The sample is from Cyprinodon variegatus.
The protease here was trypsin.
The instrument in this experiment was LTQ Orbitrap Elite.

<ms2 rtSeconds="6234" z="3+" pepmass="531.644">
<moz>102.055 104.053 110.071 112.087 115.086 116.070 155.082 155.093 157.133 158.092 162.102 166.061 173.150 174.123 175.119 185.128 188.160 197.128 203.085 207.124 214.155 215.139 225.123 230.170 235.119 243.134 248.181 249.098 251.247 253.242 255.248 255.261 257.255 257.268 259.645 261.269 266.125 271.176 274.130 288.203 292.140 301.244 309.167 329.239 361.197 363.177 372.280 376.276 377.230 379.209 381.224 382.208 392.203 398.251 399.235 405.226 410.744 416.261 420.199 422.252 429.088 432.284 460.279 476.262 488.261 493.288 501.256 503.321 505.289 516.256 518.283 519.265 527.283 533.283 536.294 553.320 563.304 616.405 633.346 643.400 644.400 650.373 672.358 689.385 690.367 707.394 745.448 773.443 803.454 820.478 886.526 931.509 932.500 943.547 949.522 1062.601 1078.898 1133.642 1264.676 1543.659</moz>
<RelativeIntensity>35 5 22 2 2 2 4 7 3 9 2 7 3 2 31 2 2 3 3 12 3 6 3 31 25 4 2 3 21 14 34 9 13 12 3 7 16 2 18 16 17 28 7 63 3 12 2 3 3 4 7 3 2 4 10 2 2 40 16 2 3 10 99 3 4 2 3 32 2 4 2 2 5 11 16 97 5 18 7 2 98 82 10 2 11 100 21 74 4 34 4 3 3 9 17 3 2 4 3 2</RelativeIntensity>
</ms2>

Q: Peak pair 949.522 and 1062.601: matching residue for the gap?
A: Difference 113.079, in line with leucine or isoleucine (L/I) (residue mass 113.084).

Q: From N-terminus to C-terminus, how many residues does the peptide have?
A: Its length is 12 residues.

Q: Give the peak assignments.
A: y1 +R at 175.119 | y2 +I at 288.203 | y3 +Q at 416.261 | y4 +H at 553.320 | y5 +P at 650.373 | y6 +G at 707.394 | y7 +L at 820.478 | y7^2 at 410.744 | y8 +E at 949.522 | y9 +L at 1062.601 | y10 +A at 1133.642 | y11 +M at 1264.676 | b1 +[+229.1629]-V at 329.239 | b2 +M at 460.279 | b4 +AL at 644.400 | b5 +E at 773.443 | b6 +L at 886.526 | b7 +G at 943.547 | y1-17 at 158.092 | y2-17 at 271.176 | y3-18 at 398.251 | y3-17 at 399.235 | y4-17 at 536.294 | y5-17 at 633.346 | y6-17 at 690.367 | y7-17 at 803.454 | y8-18 at 931.509 | y8-17 at 932.500 | a1 at 301.244 | a2 at 432.284 | a3 at 503.321 | a4 at 616.405 | a5 at 745.448 | int GP at 155.082 | int AL-28 at 157.133 | int AL at 185.128 | int MA at 203.085 | int PH-28 at 207.124 | int LE-28 at 215.139 | int LE-18 at 225.123 | int PH at 235.119 | int LE at 243.134 | int HQ at 266.125 | int GPH at 292.140 | int PHQ at 363.177 | int HQI at 379.209 | int LGPH at 405.226 | int GPHQ at 420.199 | int PHQI at 476.262 | immonium E at 102.055 | immonium M at 104.053 | immonium H at 110.071 | immonium R-17 at 112.087 | cleaved tag at 230.170

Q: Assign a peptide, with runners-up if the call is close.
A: {"[+229.1629]-VMALELGPHQIR": 0.99}

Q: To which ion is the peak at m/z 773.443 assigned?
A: Identity of m/z 773.443: b5 - the first 5 residues (VMALE), charge 1+.

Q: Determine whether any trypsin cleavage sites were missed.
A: Missed sites: 0.

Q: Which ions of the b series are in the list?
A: b1, b2, b4, b5, b6 and b7.

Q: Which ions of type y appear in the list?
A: y1, y2, y3, y4, y5, y6, y7, y8, y9, y10 and y11.